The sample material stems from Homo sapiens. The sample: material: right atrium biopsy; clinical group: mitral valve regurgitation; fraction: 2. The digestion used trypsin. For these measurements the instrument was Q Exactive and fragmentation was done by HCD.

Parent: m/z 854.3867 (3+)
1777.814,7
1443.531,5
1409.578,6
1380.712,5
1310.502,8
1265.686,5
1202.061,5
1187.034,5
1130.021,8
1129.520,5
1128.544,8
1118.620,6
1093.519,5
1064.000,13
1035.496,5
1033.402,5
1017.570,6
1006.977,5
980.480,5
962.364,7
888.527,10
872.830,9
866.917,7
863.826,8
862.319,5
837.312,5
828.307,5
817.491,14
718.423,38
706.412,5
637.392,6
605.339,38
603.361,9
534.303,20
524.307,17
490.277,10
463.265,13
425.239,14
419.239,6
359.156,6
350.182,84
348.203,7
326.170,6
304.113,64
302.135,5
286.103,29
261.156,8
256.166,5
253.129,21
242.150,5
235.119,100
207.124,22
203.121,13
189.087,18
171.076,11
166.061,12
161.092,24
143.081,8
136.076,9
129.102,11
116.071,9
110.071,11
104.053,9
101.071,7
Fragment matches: 104.053 is immonium M | 110.071 is immonium H | 116.071 is y_1 | 136.076 is immonium Y | 143.081 is int. AA | 161.092 is a_2 | 171.076 is b_2-H2O | 189.087 is b_2 | 235.119 is y_2-H2O | 253.129 is y_2 | 256.166 is int. IAA | 286.103 is b_3-H2O | 302.135 is int. TEA | 304.113 is b_3 | 348.203 is int. LPH | 350.182 is y_3 | 419.239 is int. ALPH | 463.265 is y_4 | 534.303 is y_5 | 605.339 is y_6 | 718.423 is y_7 | 817.491 is y_8 | 828.307 is b_15-H2O²⁺ | 837.312 is b_15²⁺ | 863.826 is b_16-H2O²⁺ | 872.830 is b_16²⁺ | 888.527 is y_9 | 1006.977 is y_18²⁺ | 1017.570 is y_10 | 1035.496 is y_19²⁺ | 1064.000 is y_20²⁺ | 1118.620 is y_11 | 1129.520 is y_21²⁺ | 1130.021 is y_21²⁺ iso1 | 1187.034 is y_22²⁺ | 1265.686 is y_12 | 1380.712 is y_13 | 1443.531 is b_13
First choice: TSDMGGYATC[Carbamidomethyl]HDFTEAVIAALPHP
Certainty: 99%
Other contenders: nothing close
Elemental formula: C111H165N29O37S2; Bonds covered: 18 of 23